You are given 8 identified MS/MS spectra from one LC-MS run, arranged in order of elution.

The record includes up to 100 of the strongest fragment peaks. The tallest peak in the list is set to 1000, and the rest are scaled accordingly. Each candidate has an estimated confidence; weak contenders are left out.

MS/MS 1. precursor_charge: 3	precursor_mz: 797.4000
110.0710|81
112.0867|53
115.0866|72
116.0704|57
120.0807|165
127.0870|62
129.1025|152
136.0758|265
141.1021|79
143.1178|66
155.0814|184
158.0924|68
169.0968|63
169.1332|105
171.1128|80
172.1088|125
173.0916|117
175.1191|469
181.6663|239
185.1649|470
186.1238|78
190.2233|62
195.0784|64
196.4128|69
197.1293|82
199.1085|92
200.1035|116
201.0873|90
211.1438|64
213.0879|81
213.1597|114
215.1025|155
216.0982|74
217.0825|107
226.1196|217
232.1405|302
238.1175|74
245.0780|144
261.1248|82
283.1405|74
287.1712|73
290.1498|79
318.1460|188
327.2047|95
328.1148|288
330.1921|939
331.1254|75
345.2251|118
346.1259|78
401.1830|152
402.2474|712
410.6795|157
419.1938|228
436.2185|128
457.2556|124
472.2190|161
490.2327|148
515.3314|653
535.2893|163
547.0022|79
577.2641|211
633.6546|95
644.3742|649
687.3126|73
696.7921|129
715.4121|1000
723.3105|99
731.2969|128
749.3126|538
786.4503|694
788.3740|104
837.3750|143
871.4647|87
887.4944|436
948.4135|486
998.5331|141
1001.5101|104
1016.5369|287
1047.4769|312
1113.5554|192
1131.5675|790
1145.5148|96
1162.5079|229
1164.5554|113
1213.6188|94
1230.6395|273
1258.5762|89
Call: LVPGYTASGDAQVDETAAEIGLGR [99%]
Precursor error: +0.9 ppm | Intensity explained: 61% | Order not fixed by the main ion series: L1-V2, P3-Q12
Annotation: y7 715.4121 | y11 1131.5675 | y4 402.2474 | y8 786.4503 | y5 515.3314 | y6 644.3742 | a2 185.1649 | y1 175.1191 | y9 887.4944 | y2 232.1405 | DET-H2O internal 328.1148 | y10 1016.5369 | y12 1230.6395 | immonium Y 136.0758 | PGYT internal 419.1938 | PGYTAS internal 577.2641 | y11-H2O 1113.5554 | PGY internal 318.1460 | PG internal 155.0814 | VD internal 215.1025 | PGYTA internal 490.2327 | DE internal 245.0780 | y10-H2O 998.5331 | AQ-CO internal 172.1088 | y3 345.2251 | TA internal 173.0916 | AQ internal 200.1035 | b2 213.1597 | DE-CO internal 217.0825 | VP-CO internal 169.1332 | y12-NH3 1213.6188 | AE internal 201.0873 | VP internal 197.1293 | IG internal 171.1128 | DET internal 346.1259 | ASGD internal 331.1254 | ASG internal 216.0982 | y1-NH3 158.0924 | IG-CO internal 143.1178 | PG-CO internal 127.0870 | immonium R-NH3 112.0867

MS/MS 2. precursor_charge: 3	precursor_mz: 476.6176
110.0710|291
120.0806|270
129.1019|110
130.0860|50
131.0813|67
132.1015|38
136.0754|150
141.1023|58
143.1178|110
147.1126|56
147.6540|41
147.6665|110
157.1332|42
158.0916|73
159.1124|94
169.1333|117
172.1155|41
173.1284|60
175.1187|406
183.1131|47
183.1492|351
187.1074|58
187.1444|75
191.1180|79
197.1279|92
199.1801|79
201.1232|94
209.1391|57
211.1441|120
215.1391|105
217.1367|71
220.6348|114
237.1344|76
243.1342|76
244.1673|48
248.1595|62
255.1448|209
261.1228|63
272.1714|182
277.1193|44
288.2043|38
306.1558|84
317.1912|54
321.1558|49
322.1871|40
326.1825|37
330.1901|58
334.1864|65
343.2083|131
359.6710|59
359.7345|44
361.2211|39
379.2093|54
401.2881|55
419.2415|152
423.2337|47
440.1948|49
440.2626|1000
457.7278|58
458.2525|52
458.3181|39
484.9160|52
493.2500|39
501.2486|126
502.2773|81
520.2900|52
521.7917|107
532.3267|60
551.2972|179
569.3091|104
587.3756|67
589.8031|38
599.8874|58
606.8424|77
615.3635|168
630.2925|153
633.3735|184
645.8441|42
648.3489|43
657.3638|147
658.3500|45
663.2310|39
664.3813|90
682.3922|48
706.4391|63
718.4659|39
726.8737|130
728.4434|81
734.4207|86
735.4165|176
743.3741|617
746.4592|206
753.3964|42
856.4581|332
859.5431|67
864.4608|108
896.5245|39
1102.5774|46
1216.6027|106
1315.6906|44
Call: LPAHITLLEPAPR [99%]
Precursor error: +0.9 ppm | Intensity explained: 46% | Order not fixed by the main ion series: L1-P2, A3-H4
Annotation: y4 440.2626 | y1 175.1187 | a2 183.1492 | immonium H 110.0710 | y2-NH3 255.1448 | b7 746.4592 | b6 633.3735 | y2 272.1714 | y5-H2O 551.2972 | b6-H2O 615.3635 | b4 419.2415 | y3 343.2083 | b2 211.1441 | y4++ 220.6348 | IT internal 215.1391 | y5 569.3091 | IT-H2O internal 197.1279 | y6-H2O 664.3813 | PAH internal 306.1558 | b7-H2O 728.4434 | LE internal 243.1342 | IT-CO internal 187.1444 | y1-NH3 158.0916 | b8 859.5431 | b5 532.3267 | b6++ 317.1912 | PAHIT internal 520.2900 | y6 682.3922 | y4-NH3 423.2337 | AHI internal 322.1871 | a7 718.4659 | y8 896.5245 | y3-NH3 326.1825

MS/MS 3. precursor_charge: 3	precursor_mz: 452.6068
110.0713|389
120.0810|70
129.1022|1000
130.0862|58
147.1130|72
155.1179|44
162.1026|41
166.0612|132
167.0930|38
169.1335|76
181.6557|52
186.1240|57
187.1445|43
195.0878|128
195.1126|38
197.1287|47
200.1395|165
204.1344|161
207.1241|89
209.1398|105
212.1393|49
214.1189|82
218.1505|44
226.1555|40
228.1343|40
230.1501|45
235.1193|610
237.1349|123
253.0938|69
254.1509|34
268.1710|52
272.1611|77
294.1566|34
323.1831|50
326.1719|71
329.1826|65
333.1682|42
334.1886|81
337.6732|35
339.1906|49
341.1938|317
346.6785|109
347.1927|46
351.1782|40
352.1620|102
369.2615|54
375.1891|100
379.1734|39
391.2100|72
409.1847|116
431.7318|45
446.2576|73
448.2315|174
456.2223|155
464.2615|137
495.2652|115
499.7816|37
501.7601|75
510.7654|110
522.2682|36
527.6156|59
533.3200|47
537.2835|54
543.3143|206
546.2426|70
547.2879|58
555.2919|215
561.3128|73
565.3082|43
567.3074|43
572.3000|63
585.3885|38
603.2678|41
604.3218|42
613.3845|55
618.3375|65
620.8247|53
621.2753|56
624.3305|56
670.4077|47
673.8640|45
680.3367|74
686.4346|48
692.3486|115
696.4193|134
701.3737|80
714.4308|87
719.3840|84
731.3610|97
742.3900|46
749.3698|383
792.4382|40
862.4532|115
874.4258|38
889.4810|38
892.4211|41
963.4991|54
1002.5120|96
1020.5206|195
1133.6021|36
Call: LRVPFTVPVEAK [90%]
Precursor error: +1.0 ppm | Intensity explained: 24% | Order not fixed by the main ion series: L1-V3, P4-F5
Annotation: y1-H2O 129.1022 | y5 543.3143 | y2-H2O 200.1395 | b6-H2O 696.4193 | b6 714.4308 | y5++ 272.1611 | y4 446.2576 | y1 147.1130 | immonium F 120.0810 | y3-H2O 329.1826 | y1-NH3 130.0862 | b5 613.3845 | b3 369.2615 | a6 686.4346 | y3 347.1927 | y2 218.1505 | a5 585.3885
Probably co-isolated: TKPHVNIGTIGHVDHGK, 4+, precursor 453.25. Ions: y2 204.1344 | b2 230.1501 | y3 341.1938 | y4 456.2223 | b4 464.2615 | y5 555.2919 | y6 692.3486 | y7 749.3698 | y8 862.4532 | y9 963.4991 | y10 1020.5206 | y11 1133.6021

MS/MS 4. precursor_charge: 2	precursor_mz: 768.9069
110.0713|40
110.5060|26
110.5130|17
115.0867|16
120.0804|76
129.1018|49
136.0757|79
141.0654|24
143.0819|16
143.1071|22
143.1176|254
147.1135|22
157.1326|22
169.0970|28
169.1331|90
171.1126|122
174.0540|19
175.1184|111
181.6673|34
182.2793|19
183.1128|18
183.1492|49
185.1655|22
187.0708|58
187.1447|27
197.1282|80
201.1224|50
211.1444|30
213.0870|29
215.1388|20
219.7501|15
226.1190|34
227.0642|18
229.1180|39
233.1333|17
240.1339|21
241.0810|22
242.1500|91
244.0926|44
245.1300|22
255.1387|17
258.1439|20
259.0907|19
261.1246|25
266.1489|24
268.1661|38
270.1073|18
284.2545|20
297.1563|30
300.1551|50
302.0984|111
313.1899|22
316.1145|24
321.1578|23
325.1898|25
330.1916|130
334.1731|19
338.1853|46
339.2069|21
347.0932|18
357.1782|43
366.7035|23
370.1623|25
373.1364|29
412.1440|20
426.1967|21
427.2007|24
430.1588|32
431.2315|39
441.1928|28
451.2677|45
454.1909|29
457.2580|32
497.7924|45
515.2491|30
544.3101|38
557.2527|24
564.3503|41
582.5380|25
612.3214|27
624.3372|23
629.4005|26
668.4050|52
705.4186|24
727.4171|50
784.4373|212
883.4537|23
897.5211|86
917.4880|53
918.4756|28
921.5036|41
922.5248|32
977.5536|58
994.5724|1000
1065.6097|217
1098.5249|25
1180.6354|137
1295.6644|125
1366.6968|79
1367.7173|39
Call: GLADDAPLGYLLYR [99%]
Precursor error: +0.6 ppm | Intensity explained: 62% | Order not fixed by the main ion series: G1-L2
Annotation: y8 994.5724 | a2 143.1176 | y9 1065.6097 | y6 784.4373 | y10 1180.6354 | y11 1295.6644 | b2 171.1126 | y1 175.1184 | ADD internal 302.0984 | b3 242.1500 | y7 897.5211 | y12 1366.6968 | immonium Y 136.0757 | y8-NH3 977.5536 | AD internal 187.0708 | y5 727.4171 | LAD internal 300.1551 | PL-CO internal 183.1492 | y2 338.1853 | y8++ 497.7924 | y3 451.2677 | b4 357.1782 | y4 564.3503 | PLGY internal 431.2315 | PLGYL internal 544.3101 | PLG internal 268.1661 | PL internal 211.1444 | b5-H2O 454.1909 | ADDA internal 373.1364 | AP internal 169.0970 | y2-NH3 321.1578

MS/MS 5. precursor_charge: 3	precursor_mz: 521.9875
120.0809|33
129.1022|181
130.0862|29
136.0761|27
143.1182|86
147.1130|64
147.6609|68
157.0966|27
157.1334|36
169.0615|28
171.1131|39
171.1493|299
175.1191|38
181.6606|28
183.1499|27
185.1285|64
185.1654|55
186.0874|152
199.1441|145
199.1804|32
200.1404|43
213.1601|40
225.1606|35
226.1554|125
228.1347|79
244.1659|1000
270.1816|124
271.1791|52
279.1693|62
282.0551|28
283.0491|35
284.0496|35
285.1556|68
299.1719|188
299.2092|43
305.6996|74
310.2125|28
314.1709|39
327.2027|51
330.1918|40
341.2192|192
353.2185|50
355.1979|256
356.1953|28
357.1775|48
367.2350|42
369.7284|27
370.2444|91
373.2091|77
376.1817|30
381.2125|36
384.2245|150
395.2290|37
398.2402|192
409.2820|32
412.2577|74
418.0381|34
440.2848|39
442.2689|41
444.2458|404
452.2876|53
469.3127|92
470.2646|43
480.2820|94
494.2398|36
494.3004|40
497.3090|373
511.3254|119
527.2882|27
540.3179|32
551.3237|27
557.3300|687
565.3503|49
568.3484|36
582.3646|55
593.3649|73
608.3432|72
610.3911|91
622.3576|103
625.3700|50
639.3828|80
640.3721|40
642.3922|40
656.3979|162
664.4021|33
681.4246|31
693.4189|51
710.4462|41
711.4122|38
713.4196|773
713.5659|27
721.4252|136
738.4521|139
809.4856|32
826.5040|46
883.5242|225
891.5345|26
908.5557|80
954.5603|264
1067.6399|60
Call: VVANILAGLGVIAEPK [99%]
Precursor error: +0.7 ppm | Intensity explained: 78% | Order not fixed by the main ion series: none
Annotation: y2 244.1659 | y7 713.4196 | y5 557.3300 | y4 444.2458 | b5 497.3090 | a2 171.1493 | y10 954.5603 | y3-H2O 355.1979 | y9 883.5242 | NIL internal 341.2192 | VANI internal 398.2402 | ANI internal 299.1719 | y1-H2O 129.1022 | y6 656.3979 | AN internal 186.0874 | b4 384.2245 | b2 199.1441 | b8 738.4521 | b8-NH3 721.4252 | y2-H2O 226.1554 | b3 270.1816 | b5-NH3 480.2820 | a5 469.3127 | b6 610.3911 | VA-CO internal 143.1182 | b10 908.5557 | NI internal 228.1347 | y3 373.2091 | ANIL internal 412.2577 | b6-NH3 593.3649 | VAN internal 285.1556 | LA internal 185.1285 | y1 147.1130 | y5++ 279.1693 | y11 1067.6399 | VI-CO internal 185.1654 | GLGV internal 327.2027 | y8 826.5040 | NI-CO internal 200.1404 | y9++ 442.2689 | VI internal 213.1601 | IAE internal 314.1709 | VA internal 171.1131 | LA-CO internal 157.1334 | b7-NH3 664.4021 | b7 681.4246 | y1-NH3 130.0862 | GV internal 157.0966 | b10-NH3 891.5345

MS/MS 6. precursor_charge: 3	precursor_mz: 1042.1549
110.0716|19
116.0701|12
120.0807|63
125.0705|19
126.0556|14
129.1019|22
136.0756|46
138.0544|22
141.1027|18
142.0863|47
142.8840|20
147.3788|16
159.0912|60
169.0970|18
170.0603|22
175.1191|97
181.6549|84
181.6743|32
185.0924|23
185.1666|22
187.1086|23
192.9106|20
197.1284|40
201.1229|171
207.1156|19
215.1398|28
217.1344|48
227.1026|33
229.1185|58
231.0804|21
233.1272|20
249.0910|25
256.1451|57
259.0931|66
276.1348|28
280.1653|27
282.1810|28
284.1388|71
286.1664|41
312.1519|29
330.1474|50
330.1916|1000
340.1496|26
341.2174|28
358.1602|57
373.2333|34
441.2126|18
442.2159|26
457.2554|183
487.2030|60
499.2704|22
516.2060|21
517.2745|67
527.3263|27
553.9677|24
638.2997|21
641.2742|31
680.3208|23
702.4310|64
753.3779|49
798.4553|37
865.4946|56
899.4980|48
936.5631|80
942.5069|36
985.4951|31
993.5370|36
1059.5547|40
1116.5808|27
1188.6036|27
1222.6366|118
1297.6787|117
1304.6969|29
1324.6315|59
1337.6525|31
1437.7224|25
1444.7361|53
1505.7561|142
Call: DIEEVM[Oxidation]TTSQPWWPADYGHYGPLFIR [90%]
Precursor error: -0.3 ppm | Intensity explained: 26% | Order not fixed by the main ion series: D1-I2, V5-W13, P14-A15, Y17-H19, G21-I25
Annotation: a2 201.1229 | y13 1505.7561 | y10 1222.6366 | y1 175.1191 | y6 702.4310 | immonium F 120.0807 | immonium W 159.0912 | b4 487.2030 | b2 229.1185 | b3 358.1602 | y7 865.4946 | y13++ 753.3779 | immonium Y 136.0756 | y11 1337.6525 | b3-H2O 340.1496 | immonium H 110.0716

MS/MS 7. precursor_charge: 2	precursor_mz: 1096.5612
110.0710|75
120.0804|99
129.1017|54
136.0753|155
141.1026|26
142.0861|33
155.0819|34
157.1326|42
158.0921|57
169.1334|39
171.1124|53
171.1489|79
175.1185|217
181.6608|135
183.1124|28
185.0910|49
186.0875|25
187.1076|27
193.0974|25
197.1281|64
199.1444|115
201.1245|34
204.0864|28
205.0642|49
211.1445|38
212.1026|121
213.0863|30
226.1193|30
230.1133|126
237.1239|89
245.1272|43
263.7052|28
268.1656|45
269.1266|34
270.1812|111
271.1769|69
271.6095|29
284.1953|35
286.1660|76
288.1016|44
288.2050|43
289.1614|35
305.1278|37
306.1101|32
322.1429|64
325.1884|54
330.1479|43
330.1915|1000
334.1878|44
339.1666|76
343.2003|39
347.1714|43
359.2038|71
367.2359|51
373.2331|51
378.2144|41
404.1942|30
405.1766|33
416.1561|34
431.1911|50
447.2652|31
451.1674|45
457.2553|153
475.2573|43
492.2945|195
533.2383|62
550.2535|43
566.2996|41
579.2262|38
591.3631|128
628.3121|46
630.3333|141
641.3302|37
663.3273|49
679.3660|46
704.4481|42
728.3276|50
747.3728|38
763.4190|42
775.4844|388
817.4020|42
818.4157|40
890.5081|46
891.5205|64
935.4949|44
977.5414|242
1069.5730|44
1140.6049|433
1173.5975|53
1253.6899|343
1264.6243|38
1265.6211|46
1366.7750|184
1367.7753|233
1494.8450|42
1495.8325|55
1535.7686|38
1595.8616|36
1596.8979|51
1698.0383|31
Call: GATYGM[Oxidation]TQLLYSDAIVGFLR [99%]
Precursor error: +4.3 ppm | Intensity explained: 45% | Order not fixed by the main ion series: G1-T3, Y4-M6, G17-F18
Annotation: y10 1140.6049 | y7 775.4844 | y11 1253.6899 | y9 977.5414 | y12 M+1 1367.7753 | y1 175.1185 | y4 492.2945 | y12 1366.7750 | immonium Y 136.0753 | y5 591.3631 | b3 230.1133 | b3-H2O 212.1026 | IVG internal 270.1812 | immonium F 120.0804 | y2-NH3 271.1769 | TYG internal 322.1429 | b6-CH4SO 533.2383 | y1-NH3 158.0921 | TQL-H2O internal 325.1884 | y8 890.5081 | GM[Oxidation]T-H2O internal 288.1016 | y2 288.2050 | y13 1494.8450 | y6 704.4481 | TQL internal 343.2003 | b6-H2O 579.2262 | y14 1595.8616 | AIV internal 284.1953 | GM[Oxidation]T internal 306.1101

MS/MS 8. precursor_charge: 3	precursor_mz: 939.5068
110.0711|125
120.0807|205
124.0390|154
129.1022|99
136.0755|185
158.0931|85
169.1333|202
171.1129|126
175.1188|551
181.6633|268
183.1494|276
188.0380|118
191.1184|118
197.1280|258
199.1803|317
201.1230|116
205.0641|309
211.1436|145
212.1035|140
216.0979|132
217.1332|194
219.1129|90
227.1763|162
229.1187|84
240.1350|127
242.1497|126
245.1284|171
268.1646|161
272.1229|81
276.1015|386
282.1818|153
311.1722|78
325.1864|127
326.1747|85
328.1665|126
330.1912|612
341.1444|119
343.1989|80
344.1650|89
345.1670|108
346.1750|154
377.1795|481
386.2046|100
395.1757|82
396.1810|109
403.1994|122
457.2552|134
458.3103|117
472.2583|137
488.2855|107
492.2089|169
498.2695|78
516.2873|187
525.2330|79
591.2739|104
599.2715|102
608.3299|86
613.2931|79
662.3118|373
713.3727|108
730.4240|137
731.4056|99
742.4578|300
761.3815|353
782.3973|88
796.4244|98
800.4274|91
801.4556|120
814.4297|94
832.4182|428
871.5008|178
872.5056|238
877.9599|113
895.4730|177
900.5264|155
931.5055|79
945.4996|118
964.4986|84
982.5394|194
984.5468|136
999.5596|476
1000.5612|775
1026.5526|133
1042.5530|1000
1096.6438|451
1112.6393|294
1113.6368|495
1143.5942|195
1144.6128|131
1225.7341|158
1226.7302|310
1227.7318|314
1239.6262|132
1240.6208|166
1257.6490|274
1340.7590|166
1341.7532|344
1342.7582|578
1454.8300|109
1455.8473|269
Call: LLAGSTTSTVLPFTGLNTPLAVAVDSDR [99%]
Precursor error: +0.6 ppm | Intensity explained: 32% | Order not fixed by the main ion series: A3-S8, T9-V10, L11-L16, S26-D27
Annotation: y10 1042.5530 | y1 175.1188 | y3 377.1795 | y8 832.4182 | y6 662.3118 | y7 761.3815 | a2 199.1803 | y12 1257.6490 | immonium F 120.0807 | y11 1143.5942 | y4 492.2089 | y12-NH3 1240.6208 | b2 227.1763 | PFT internal 346.1750 | PLA internal 282.1818 | AGS internal 216.0979 | y12-H2O 1239.6262 | LAG internal 242.1497 | PFT-H2O internal 328.1665 | PFTG internal 403.1994 | y9 945.4996 | y17-H2O++ 877.9599 | y5 591.2739 | TGLN internal 386.2046 | b8 731.4056 | b9-H2O 814.4297 | y1-NH3 158.0931 | b10 931.5055
Probably co-isolated: GM[Oxidation]AFLDLIQEGNLGLIR, 2+, precursor 938.51. Ions: b2 205.0641 | b3 276.1015 | y4 458.3103 | y7 742.4578 | y8 871.5008 | y9 999.5596 | y10 1112.6393 | y11 1225.7341 | y12 1340.7590

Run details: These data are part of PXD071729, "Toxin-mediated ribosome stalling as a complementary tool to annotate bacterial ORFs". The sample was taken from Mycobacterium tuberculosis H37Rv. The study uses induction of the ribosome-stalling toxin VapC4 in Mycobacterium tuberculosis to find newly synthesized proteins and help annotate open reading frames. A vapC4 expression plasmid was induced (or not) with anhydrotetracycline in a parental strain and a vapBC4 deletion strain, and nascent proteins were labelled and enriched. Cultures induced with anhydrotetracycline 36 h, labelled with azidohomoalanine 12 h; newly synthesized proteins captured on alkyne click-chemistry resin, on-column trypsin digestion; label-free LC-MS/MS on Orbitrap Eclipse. Cleavage enzyme: trypsin. The measurements were made on Orbitrap Eclipse.